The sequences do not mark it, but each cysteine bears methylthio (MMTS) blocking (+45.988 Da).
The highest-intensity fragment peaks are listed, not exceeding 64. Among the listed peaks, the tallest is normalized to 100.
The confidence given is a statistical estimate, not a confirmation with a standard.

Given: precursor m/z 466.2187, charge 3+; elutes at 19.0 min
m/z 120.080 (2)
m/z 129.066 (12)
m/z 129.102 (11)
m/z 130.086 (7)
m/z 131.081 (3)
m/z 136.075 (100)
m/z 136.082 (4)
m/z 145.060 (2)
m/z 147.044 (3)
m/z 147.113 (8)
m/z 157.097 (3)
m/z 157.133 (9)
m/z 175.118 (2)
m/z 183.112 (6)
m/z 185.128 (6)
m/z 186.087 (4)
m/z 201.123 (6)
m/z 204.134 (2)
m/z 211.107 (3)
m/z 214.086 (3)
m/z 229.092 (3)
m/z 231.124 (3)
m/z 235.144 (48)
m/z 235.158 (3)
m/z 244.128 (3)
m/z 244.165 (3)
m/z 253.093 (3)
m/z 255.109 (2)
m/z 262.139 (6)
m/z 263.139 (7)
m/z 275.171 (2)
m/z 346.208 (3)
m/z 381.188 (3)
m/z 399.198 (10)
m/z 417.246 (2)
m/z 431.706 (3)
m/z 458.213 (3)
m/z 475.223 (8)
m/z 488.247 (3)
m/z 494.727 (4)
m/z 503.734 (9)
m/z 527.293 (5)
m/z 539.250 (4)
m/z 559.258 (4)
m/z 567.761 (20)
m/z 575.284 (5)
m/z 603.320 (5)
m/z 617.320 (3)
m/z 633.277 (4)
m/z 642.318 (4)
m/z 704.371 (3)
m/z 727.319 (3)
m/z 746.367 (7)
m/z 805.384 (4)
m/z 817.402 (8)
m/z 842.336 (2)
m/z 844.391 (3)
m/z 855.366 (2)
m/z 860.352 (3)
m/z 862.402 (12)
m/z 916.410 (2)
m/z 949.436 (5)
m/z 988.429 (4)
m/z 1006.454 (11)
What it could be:
* YVGAGSGYDKHDK | 0.99
Modifications: none
Error: -5.4 ppm
Matched intensity: 72%
Bond coverage: 11 of 12
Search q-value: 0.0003
Protein: Uncharacterized protein (AXG93_203s1140, A0A176VIS7)
Location: 150-162
Precursor neutral mass: 1395.634 Da
Order not shown by the fragments: Y1-V2
Peaks accounted for: 129.066 is internal GA | 129.102 is y1-H2O | 130.086 is y1-NH3 | 136.075 is Imm-Y | 145.060 is internal GS | 147.113 is y1 | 157.097 is internal VG | 186.087 is internal GAG | 235.144 is a2 | 244.128 is y2-H2O | 253.093 is internal HD | 262.139 is y2 | 263.139 is b2 | 381.188 is y3-H2O | 399.198 is y3 | 431.706 is y7^2+ | 475.223 is y8^2+ | 494.727 is y9-H2O^2+ | 503.734 is y9^2+ | 527.293 is y4 | 539.250 is y10^2+ | 559.258 is b11-H2O^2+ | 567.761 is y11^2+ | 642.318 is y5 | 805.384 is y6 | 844.391 is y7-H2O | 862.402 is y7 | 949.436 is y8 | 1006.454 is y9

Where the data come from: Species of origin: Marchantia polymorpha. The digestion used trypsin. How were the spectra acquired? On Orbitrap Exploris 480, using HCD.